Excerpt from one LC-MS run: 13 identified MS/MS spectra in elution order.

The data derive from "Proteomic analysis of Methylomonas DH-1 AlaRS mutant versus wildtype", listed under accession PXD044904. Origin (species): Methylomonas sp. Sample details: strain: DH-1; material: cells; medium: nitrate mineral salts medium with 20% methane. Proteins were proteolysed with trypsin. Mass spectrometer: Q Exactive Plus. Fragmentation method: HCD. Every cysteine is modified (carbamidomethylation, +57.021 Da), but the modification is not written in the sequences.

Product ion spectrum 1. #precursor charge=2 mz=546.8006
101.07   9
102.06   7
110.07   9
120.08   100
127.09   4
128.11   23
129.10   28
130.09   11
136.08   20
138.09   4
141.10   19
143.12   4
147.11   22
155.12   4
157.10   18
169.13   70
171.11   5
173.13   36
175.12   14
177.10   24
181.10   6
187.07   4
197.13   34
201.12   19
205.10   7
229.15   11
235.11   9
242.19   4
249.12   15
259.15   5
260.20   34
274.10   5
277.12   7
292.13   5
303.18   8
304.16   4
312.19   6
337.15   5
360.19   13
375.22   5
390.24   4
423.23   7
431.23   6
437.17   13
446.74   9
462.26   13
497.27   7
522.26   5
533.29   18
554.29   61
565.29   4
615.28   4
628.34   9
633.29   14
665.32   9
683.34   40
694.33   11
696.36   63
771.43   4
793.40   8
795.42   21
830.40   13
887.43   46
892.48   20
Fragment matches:
696.36  y(6)
173.13  a(2)
260.20  y(2)
129.10  y(1)-H2O
147.11  y(1)
795.42  y(7)
136.08  imm Y
892.48  y(8)
201.12  b(2)
533.29  y(5)
633.29  internal PVYASD
360.19  internal PVY
462.26  y(4)
437.17  internal YASD
130.09  y(1)-NH3
446.74  y(8)++
431.23  internal PVYA
375.22  y(3)
274.10  internal ASD
242.19  y(2)-H2O
Leading candidate: VTPVYASDLK (0.99)
Elemental formula: C50H81N11O16
Residues the ladder does not order: V1-T2

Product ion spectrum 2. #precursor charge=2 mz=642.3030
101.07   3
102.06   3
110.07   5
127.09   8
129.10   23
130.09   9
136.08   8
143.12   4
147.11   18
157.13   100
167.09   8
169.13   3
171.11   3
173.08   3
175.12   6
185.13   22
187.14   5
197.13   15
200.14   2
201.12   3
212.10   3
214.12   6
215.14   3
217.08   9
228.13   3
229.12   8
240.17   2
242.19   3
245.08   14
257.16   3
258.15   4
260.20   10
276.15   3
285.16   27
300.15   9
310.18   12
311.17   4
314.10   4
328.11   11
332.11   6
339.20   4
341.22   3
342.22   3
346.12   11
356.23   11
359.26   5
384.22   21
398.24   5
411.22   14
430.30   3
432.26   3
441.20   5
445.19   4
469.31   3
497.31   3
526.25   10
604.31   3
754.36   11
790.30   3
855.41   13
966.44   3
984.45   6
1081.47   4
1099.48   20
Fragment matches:
157.13  a(2)
129.10  y(1)-H2O
185.13  b(2)
1099.48  y(9)
147.11  y(1)
197.13  internal TI-H2O
245.08  internal DE
411.22  y(3)
855.41  y(7)
310.18  y(2)
346.12  internal DET
328.11  internal DET-H2O
754.36  y(6)
526.25  y(4)
300.15  b(3)
130.09  y(1)-NH3
217.08  internal DT
229.12  internal ID
136.08  imm Y
332.11  internal DDT
984.45  y(8)
187.14  internal TI-CO
314.10  internal DDT-H2O
1081.47  y(9)-H2O
445.19  internal TIDD
215.14  internal TI
201.12  internal ID-CO
966.44  y(8)-H2O
102.06  imm E
Leading candidate: AIDETIDDTYK (0.99)
Elemental formula: C55H86N12O23
Residues the ladder does not order: A1-I2, I6-D7

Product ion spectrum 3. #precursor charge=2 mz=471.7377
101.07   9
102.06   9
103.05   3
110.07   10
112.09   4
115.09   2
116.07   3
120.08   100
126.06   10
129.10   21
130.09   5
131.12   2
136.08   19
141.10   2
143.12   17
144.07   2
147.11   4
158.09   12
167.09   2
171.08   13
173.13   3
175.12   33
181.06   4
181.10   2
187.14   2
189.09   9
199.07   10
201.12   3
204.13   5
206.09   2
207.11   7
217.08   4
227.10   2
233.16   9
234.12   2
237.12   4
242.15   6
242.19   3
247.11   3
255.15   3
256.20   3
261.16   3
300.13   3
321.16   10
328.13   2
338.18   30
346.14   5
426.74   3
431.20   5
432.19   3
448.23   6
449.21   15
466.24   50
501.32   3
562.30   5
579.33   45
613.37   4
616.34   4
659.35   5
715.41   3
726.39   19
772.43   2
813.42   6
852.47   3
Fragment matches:
120.08  imm F
466.24  y(3)
579.33  y(4)
175.12  y(1)
338.18  y(2)
136.08  imm Y
726.39  y(5)
449.21  y(3)-NH3
158.09  y(1)-NH3
199.07  b(2)-H2O
321.16  y(2)-NH3
233.16  internal FL-CO
102.06  a(1)
101.07  imm Q
189.09  a(2)
242.15  internal LQ
813.42  y(6)
448.23  y(3)-H2O
562.30  y(4)-NH3
346.14  b(3)-H2O
217.08  b(2)
112.09  imm R-NH3
261.16  internal FL
Leading candidate: ESFLQYR (0.99)
Elemental formula: C43H63N11O13
Residues the ladder does not order: none

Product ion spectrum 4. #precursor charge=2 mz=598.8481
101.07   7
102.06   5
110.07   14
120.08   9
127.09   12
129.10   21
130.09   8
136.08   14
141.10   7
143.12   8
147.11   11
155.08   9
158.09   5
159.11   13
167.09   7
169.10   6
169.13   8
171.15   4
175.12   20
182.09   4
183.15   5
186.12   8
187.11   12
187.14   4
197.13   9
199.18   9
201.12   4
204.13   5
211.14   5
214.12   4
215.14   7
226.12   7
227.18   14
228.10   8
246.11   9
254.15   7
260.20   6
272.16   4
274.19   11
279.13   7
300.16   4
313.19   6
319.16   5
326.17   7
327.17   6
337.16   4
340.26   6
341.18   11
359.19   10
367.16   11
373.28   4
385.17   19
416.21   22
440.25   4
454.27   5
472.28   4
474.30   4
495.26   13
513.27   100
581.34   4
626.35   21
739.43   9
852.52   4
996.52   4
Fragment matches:
513.27  y(5)
416.21  y(4)
626.35  y(6)
129.10  y(1)-H2O
495.26  y(5)-H2O
159.11  a(2)
187.11  b(2)
367.16  internal PPGD
147.11  y(1)
359.19  internal SGTL
739.43  y(7)
246.11  internal SGT
130.09  y(1)-NH3
228.10  internal SGT-H2O
226.12  b(3)-H2O
254.15  internal GTL-H2O
340.26  internal LIL
327.17  b(4)-H2O
169.10  b(2)-H2O
319.16  y(3)
852.52  y(8)
440.25  b(5)-H2O
272.16  internal GTL
Leading candidate: VSGTLILPPGDK (0.98)
Elemental formula: C54H93N13O17
Residues the ladder does not order: V1-S2, G3-T4, G10-D11

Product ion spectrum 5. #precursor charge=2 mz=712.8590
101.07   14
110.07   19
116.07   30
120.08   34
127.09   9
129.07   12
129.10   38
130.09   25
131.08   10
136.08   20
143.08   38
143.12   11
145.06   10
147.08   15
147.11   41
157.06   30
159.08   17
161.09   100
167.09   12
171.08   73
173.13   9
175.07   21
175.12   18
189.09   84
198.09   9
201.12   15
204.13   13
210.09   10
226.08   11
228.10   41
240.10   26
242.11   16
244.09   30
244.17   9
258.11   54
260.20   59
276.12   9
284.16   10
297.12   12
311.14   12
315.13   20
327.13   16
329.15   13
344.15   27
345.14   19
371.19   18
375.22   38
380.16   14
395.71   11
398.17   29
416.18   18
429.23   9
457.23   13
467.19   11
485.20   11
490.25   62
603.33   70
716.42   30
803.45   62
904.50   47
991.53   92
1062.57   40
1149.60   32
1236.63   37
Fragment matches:
161.09  a(2)
991.53  y(9)
189.09  b(2)
171.08  b(2)-H2O
603.33  y(5)
490.25  y(4)
803.45  y(7)
260.20  y(2)
258.11  b(3)-H2O
904.50  y(8)
147.11  y(1)
1062.57  y(10)
375.22  y(3)
129.10  y(1)-H2O
1236.63  y(12)
1149.60  y(11)
157.06  internal SS-H2O
716.42  y(6)
344.15  internal IDD
130.09  y(1)-NH3
175.07  internal SS
345.14  b(4)-H2O
416.18  b(5)-H2O
159.08  internal SA
147.08  internal SS-CO
201.12  internal SI
457.23  internal IIDD
131.08  internal SA-CO
429.23  internal SIID
173.13  internal SI-CO
276.12  b(3)
Leading candidate: TSSSASTSIIDDLK (0.99)
Elemental formula: C58H101N15O26
Residues the ladder does not order: T1-S2

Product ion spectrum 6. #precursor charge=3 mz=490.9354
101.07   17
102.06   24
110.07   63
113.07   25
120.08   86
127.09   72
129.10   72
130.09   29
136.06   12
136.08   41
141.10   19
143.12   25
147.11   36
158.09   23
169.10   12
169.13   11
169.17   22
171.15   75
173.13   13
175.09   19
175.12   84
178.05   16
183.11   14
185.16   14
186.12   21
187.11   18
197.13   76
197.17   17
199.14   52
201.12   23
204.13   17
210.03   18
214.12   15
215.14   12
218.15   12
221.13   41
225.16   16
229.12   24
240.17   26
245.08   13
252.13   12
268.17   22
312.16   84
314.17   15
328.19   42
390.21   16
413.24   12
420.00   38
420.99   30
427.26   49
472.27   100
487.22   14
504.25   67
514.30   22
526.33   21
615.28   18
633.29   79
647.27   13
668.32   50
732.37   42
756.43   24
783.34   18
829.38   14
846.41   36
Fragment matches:
175.12  y(1)
633.29  y(5)
171.15  a(2)
504.25  y(4)
199.14  b(2)
427.26  b(4)
328.19  internal VLD
732.37  y(6)
846.41  y(7)
102.06  imm E
158.09  y(1)-NH3
526.33  b(5)
615.28  y(5)-H2O
390.21  y(3)
314.17  internal DVV
487.22  y(4)-NH3
829.38  y(7)-NH3
Leading candidate: VVLDVVNVENNTR (0.99)
Elemental formula: C62H107N19O22
Residues the ladder does not order: L3-D4, N11-T12

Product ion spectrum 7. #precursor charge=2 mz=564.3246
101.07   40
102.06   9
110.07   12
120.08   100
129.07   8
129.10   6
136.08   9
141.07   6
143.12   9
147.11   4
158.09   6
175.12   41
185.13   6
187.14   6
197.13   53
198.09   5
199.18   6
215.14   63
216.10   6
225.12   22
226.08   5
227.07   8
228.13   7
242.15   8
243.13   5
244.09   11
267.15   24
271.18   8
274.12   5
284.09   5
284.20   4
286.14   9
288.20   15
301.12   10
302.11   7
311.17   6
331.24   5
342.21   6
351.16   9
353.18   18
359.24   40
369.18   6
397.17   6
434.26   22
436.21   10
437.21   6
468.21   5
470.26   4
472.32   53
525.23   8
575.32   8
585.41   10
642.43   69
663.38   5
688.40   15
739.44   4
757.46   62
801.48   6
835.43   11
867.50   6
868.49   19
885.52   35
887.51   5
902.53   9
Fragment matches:
642.43  y(6)
215.14  a(2)
757.46  y(7)
472.32  y(4)
175.12  y(1)
101.07  imm Q
359.24  y(3)
885.52  y(8)
434.26  y(8)-H2O++
225.12  b(2)-H2O
868.49  y(8)-NH3
353.18  b(3)-H2O
288.20  y(2)
244.09  internal QD
585.41  y(5)
301.12  internal QDG
102.06  a(1)
286.14  internal DGL
271.18  y(2)-NH3
242.15  internal LQ
525.23  b(5)-H2O
867.50  y(8)-H2O
342.21  y(3)-NH3
216.10  internal QD-CO
185.13  internal LA
158.09  y(1)-NH3
468.21  b(4)-H2O
243.13  b(2)
739.44  y(7)-H2O
284.20  internal GLL
Leading candidate: ELQDGLLALR (0.99)
Elemental formula: C49H86N14O16
Residues the ladder does not order: E1-L2

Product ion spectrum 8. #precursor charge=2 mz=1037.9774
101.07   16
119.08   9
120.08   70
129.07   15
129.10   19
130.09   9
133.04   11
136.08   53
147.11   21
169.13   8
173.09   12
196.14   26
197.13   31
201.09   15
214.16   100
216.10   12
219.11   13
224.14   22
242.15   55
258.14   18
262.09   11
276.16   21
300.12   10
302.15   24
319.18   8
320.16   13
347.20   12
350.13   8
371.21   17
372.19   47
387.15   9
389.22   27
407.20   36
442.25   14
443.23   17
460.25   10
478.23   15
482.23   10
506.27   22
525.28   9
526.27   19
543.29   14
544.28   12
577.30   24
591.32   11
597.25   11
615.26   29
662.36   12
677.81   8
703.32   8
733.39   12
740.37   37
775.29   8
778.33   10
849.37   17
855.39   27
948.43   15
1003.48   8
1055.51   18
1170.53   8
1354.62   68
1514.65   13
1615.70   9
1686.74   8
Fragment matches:
214.16  a(2)
120.08  imm F
1354.62  y(12)
242.15  b(2)
136.08  imm Y
372.19  b(3)-NH3
740.37  y(6)
407.20  y(3)
615.26  internal PSDSID
855.39  y(7)
389.22  b(3)
302.15  internal FAT-H2O
577.30  y(5)
506.27  y(4)
224.14  b(2)-H2O
276.16  y(2)
147.11  y(1)
129.10  y(1)-H2O
1055.51  y(9)
258.14  y(2)-H2O
443.23  b(4)-NH3
371.21  b(3)-H2O
101.07  a(1)
442.25  b(4)-H2O
543.29  b(5)-H2O
219.11  internal FA
320.16  internal FAT
1514.65  y(13)
544.28  b(5)-NH3
173.09  internal AT
262.09  internal TC
133.04  imm C(cam)
460.25  b(4)
300.12  internal PSD
1615.70  y(14)
387.15  internal PSDS
130.09  y(1)-NH3
677.81  y(12)++
1170.53  y(10)
350.13  internal DYA
1686.74  y(15)
703.32  b(6)-H2O
Leading candidate: QIFATCPSDSIDYAVMEK (0.99)
Elemental formula: C90H139N21O31S2
Protein: mannose-1-phosphate guanylyltransferase (cpsB, A0A177ND79)
Location: 235-252
Residues the ladder does not order: Q1-I2, P7-S8, S10-I11

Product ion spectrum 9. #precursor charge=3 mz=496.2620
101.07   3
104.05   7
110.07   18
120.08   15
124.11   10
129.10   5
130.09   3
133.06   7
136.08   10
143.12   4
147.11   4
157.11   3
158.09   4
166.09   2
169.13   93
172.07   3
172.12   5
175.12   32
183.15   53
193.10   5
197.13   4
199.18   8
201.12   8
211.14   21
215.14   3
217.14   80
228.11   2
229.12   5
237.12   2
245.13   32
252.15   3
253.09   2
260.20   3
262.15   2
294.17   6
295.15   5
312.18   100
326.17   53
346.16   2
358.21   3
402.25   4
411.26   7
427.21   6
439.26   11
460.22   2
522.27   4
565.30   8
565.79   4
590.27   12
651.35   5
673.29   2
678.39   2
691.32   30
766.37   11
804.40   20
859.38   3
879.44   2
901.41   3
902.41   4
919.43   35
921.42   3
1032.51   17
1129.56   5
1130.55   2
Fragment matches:
312.18  y(2)
217.14  a(2)
326.17  internal PLD
183.15  internal LP-CO
919.43  y(7)
175.12  y(1)
245.13  b(2)
691.32  y(5)
211.14  internal LP
804.40  y(6)
110.07  imm H
1032.51  y(8)
590.27  y(4)
439.26  internal LPLD
136.08  imm Y
201.12  internal LD-CO
104.05  imm M
427.21  y(3)
294.17  y(2)-H2O
229.12  internal LD
295.15  y(2)-NH3
1129.56  y(9)
158.09  y(1)-NH3
197.13  internal IT-H2O
157.11  y(1)-H2O
215.14  internal IT
358.21  b(3)
346.16  y(5)++
253.09  internal DH
460.22  y(7)++
Leading candidate: LMLPLDITYDHR (0.99)
Elemental formula: C67H107N17O19S
Residues the ladder does not order: L1-M2

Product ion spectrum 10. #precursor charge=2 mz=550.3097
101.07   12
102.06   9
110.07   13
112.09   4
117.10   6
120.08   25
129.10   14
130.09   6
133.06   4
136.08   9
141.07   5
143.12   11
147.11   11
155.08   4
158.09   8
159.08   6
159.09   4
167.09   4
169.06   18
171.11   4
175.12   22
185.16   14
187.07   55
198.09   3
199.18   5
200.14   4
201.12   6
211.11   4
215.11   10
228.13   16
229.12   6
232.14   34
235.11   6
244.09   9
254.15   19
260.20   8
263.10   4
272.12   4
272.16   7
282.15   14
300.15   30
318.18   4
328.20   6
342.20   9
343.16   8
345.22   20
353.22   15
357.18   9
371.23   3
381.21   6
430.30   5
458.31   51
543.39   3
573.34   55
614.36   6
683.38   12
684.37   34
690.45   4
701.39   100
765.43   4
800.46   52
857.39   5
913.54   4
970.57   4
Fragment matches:
701.39  y(6)
187.07  b(2)
573.34  y(5)
800.46  y(7)
458.31  y(4)
684.37  y(6)-NH3
232.14  y(2)
300.15  b(3)
175.12  y(1)
345.22  y(3)
169.06  b(2)-H2O
228.13  internal VQ
282.15  b(3)-H2O
683.38  y(6)-H2O
101.07  imm Q
143.12  internal GL-CO
215.11  y(2)-NH3
244.09  internal QD
342.20  y(6)-H2O++
357.18  internal QDL
102.06  a(1)
343.16  internal VQD
158.09  y(1)-NH3
272.16  a(3)
229.12  internal DL
159.08  a(2)
328.20  y(3)-NH3
381.21  b(4)-H2O
201.12  internal DL-CO
913.54  y(8)
112.09  imm R-NH3
970.57  y(9)
200.14  internal VQ-CO
171.11  internal GL
Leading candidate: EGLVQDLLGR (0.99)
Elemental formula: C47H82N14O16
Residues the ladder does not order: none

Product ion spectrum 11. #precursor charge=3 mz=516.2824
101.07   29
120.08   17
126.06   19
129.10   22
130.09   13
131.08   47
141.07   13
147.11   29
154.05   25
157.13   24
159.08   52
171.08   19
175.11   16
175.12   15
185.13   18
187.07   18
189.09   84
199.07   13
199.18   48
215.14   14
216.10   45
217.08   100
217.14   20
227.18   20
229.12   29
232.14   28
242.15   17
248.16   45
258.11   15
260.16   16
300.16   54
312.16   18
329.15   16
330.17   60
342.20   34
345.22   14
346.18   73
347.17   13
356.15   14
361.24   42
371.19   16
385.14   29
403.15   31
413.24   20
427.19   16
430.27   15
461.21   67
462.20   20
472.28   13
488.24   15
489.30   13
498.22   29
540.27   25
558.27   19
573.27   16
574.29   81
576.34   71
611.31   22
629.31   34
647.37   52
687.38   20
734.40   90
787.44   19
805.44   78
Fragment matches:
217.08  b(2)
734.40  y(7)
189.09  a(2)
805.44  y(8)
576.34  y(5)
330.17  b(3)
300.16  internal IDA
159.08  internal AS
647.37  y(6)
199.18  internal LI-CO
131.08  internal AS-CO
216.10  internal SQ
248.16  y(2)
361.24  y(3)
629.31  b(6)
342.20  internal LID
229.12  internal ID
101.07  imm Q
147.11  y(1)
540.27  b(5)-H2O
157.13  internal AI-CO
611.31  b(6)-H2O
129.10  y(1)-H2O
413.24  internal LIDA
227.18  internal LI
558.27  b(5)
312.16  b(3)-H2O
185.13  internal AI
187.07  internal DA
242.15  internal QL
371.19  internal DAIA
215.14  internal LT
141.07  internal AS-H2O
199.07  b(2)-H2O
489.30  y(4)
472.28  y(4)-NH3
130.09  y(1)-NH3
Leading candidate: SELIDAIASASQLTK (0.99)
Elemental formula: C66H115N17O25
Residues the ladder does not order: S1-E2, I4-D5
Apparently also in the isolation window: MLQEAVDALLDNGR, 3+, precursor 515.60. Ions: y(1) 175.12, y(2) 232.14, y(3) 346.18, y(4) 461.21, b(5) 573.27, y(5) 574.29, y(6) 687.38

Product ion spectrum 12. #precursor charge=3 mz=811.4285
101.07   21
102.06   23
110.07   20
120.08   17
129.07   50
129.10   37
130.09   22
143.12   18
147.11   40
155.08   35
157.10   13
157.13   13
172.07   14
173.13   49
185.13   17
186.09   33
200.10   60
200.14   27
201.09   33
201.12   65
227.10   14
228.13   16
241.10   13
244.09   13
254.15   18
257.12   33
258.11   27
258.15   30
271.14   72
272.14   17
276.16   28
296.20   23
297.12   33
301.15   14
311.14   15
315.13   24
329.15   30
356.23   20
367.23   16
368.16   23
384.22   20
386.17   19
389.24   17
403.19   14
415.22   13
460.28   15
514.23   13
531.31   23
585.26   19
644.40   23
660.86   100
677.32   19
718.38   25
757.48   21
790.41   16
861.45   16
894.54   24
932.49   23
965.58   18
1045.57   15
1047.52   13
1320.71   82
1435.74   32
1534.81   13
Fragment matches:
660.86  y(12)++
1320.71  y(12)
201.12  internal IS
200.10  b(3)
129.07  b(2)
173.13  internal IS-CO
147.11  y(1)
129.10  y(1)-H2O
257.12  internal GQA
186.09  internal GQ
297.12  internal EGQ-H2O
201.09  internal AE
1435.74  y(13)
258.15  y(2)-H2O
329.15  b(4)
276.16  y(2)
258.11  internal GAE
718.38  y(13)++
315.13  internal EGQ
894.54  y(8)
644.40  y(6)
531.31  y(5)
368.16  b(5)-H2O
102.06  imm E
130.09  y(1)-NH3
101.07  a(2)
757.48  y(7)
110.07  imm H
677.32  internal PEEAHL
386.17  b(5)
585.26  b(7)
965.58  y(9)
185.13  internal AI
389.24  y(3)
311.14  b(4)-H2O
460.28  y(4)
227.10  internal PE
301.15  a(4)
415.22  internal SLVD
157.13  internal AI-CO
514.23  b(6)
1534.81  y(14)
Leading candidate: AGAEGQAISLVDPEEAHLLAAIEK (0.99)
Elemental formula: C106H174N28O37
Protein: DEAD-box ATP-dependent RNA helicase RhpA (A1356_04505, A0A291ILR0)
Location: 338-361
Residues the ladder does not order: A1-G2, I8-L10, P13-E15

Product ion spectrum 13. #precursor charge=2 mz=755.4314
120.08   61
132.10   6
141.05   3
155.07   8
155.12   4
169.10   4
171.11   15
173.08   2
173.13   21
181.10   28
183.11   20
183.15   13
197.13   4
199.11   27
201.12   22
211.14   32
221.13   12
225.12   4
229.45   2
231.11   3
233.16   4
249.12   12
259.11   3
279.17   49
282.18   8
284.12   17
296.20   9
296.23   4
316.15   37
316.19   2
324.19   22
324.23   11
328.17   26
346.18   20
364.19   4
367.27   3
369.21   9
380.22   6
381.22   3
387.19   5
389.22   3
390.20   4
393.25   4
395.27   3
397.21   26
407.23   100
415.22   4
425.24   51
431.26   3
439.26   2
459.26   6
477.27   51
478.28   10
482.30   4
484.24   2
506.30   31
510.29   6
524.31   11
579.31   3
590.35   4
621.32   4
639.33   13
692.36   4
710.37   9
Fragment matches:
407.23  b(4)-H2O
120.08  imm F
425.24  b(4)
477.27  y(4)
279.17  y(2)
316.15  internal TVD
211.14  internal PL
506.30  b(5)-H2O
181.10  internal PT-H2O
199.11  internal PT
397.21  internal DAPL
328.17  internal PTF-H2O
201.12  internal VT
324.19  b(3)
173.13  internal VT-CO
183.11  internal VT-H2O
346.18  internal PTF
284.12  internal DAP
171.11  internal PT-CO
639.33  b(6)
183.15  internal PL-CO
221.13  internal TF-CO
249.12  internal TF
524.31  b(5)
324.23  internal PLI
710.37  b(7)
296.20  a(3)
282.18  internal APL
459.26  y(4)-H2O
380.22  y(3)
132.10  y(1)
387.19  internal TVDA
621.32  b(6)-H2O
415.22  internal VTVD
692.36  b(7)-H2O
197.13  a(2)
225.12  b(2)
169.10  internal AP
590.35  y(5)
231.11  internal TF-H2O
395.27  internal APLI
Leading candidate: [Gln->pyro-Glu]-QLVTVDAPLIPTFI (0.99)
Elemental formula: C73H116N14O20
Residues the ladder does not order: Q1-L2, P8-L9